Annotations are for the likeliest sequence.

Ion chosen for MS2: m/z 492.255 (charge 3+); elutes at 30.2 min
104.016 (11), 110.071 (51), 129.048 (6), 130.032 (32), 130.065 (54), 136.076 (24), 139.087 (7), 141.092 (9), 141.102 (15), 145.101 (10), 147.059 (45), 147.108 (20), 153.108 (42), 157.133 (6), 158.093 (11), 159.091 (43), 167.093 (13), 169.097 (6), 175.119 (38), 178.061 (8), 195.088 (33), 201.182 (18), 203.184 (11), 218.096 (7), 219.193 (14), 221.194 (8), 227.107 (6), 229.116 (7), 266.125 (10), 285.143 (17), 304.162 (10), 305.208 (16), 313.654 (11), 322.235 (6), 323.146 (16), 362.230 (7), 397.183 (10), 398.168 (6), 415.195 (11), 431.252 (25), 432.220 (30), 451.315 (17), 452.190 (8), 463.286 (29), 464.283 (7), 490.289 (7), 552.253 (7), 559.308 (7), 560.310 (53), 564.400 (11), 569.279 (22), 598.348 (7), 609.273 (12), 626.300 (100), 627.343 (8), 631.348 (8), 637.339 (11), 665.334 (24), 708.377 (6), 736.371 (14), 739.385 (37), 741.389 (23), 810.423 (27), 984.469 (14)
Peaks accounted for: y1 175.119; y2 304.162; y3 432.220; y4 569.279; y4^2+ 285.143; y5 626.300; y5^2+ 313.654; y6 739.385; y7 810.423; y8 984.469; b2 665.334; b3 736.371; y1-17 158.093; y3-17 415.195; y4-17 552.253; y5-17 609.273; a2 637.339; a3 708.377; internal-GH-28 167.093; internal-GH 195.088; internal-HQ 266.125; internal-GHQ 323.146; internal-GHQE 452.190; immonium H 110.071; immonium W 159.091
Peptide: [iTRAQ8plex]-WC[Propionamide]AIGHQER - 0.90
Elemental formula: C57[13C]7H99N20[15N]O17S | Calculated monoisotopic mass: 1473.7454 Da | Matched intensity: 48% | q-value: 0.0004

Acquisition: Taxon: Capra hircus. Sample conditions: strain: Anhui white goat; material: ovary; itraq mix: prepubertal and pubertal ovaries. Enzymatic digestion was performed using trypsin. Run on Q Exactive HF.